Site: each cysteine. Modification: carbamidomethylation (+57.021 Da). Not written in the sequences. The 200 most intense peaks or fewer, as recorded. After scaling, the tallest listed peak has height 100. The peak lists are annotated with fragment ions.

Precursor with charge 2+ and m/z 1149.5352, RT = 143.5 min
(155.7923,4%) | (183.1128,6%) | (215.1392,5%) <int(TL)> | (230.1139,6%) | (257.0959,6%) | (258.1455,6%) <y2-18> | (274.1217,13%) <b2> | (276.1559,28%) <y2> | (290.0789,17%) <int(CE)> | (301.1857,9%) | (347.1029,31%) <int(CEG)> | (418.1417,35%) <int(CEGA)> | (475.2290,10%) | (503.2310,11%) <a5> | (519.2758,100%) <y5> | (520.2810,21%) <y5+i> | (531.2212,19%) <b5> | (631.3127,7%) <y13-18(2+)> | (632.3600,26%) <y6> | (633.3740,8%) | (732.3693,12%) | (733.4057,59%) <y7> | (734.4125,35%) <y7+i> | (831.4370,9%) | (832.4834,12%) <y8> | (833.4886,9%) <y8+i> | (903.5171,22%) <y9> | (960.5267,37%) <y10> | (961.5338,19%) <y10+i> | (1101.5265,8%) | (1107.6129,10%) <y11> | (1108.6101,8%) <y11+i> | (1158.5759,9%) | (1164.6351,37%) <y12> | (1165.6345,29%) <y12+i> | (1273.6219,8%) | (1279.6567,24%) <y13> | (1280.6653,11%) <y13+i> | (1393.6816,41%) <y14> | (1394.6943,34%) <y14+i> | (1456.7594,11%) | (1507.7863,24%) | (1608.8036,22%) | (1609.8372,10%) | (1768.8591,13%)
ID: LCEGACTLNDGFGAVTIGSVEK
Reliability: almost certain, 99%
Modifications: only the fixed ones; Calculated monoisotopic mass: 2297.0668 Da; Bond coverage: 13 of 21; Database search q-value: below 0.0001; From protein: Glutamate synthase small chain (gltD, G3XD09); Protein positions: 111-132; Protein's organism: Pseudomonas aeruginosa

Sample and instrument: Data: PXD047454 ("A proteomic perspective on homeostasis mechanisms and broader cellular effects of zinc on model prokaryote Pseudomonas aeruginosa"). The biological material was derived from Pseudomonas aeruginosa PAO1. Peptides were produced with trypsin as the protease. Which instrument? Q Exactive.